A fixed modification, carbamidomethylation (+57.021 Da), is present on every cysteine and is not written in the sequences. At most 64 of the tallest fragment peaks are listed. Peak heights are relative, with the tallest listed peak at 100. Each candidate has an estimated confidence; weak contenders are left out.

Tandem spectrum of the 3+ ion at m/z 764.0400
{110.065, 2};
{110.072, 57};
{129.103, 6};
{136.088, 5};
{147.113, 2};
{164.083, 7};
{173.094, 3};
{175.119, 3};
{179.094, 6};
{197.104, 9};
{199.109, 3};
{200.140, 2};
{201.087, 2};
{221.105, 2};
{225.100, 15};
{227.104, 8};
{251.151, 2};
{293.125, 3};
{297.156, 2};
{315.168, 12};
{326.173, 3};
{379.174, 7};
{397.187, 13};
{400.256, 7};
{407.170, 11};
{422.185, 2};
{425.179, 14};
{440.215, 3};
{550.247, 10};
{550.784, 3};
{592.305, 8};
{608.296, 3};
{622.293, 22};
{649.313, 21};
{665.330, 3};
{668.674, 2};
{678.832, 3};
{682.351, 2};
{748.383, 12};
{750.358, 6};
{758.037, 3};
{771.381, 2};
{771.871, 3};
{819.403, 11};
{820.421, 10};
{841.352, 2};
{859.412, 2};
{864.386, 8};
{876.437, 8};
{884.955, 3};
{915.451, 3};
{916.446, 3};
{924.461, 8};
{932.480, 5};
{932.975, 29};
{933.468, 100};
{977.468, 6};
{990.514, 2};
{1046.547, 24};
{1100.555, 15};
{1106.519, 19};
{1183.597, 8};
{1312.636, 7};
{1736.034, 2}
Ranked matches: {"AESHPEVNIEHLGQVVQCSR via the M+1 peak": 0.90}
PTMs: only the fixed ones; Elemental formula: C95H153N31O33S; Calculated mass: 2288.0968 Da; Bonds covered: 13 of 19; Protein: Mucin-5AC (MUC5AC, P98088); Protein's organism: Homo sapiens; Residues the ladder does not order: A1-E2, S3-H4, P5-N8, C18-S19
Peak annotations:
- imm(H), 110.072
- a2, 173.094
- y1, 175.119
- int SH-CO, 197.104
- int PE-CO, 199.109
- b2, 201.087
- int SH, 225.100
- int PE, 227.104
- int HL, 251.151
- int PEV, 326.173
- a4, 397.187
- b4-H2O, 407.170
- y3, 422.185
- b4, 425.179
- int PEVN, 440.215
- y4, 550.247
- y10++, 592.305
- b11++, 622.293
- y5, 649.313
- b12++, 678.832
- y6, 748.383
- p-NH3+++, 758.037
- b14++, 771.381
- y7-NH3, 859.412
- b8, 864.386
- y7, 876.437
- y8-H2O, 915.451
- y8-NH3, 916.446
- y16-NH3++, 924.461
- y16++, 932.975
- y8, 933.468
- b9, 977.468
- y9, 1046.547
- b10, 1106.519
- y10, 1183.597
- y11, 1312.636

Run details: Organism of origin: Homo sapiens. Experimental condition: material: cell line. The proteins had been digested by trypsin. Dissociation method: HCD.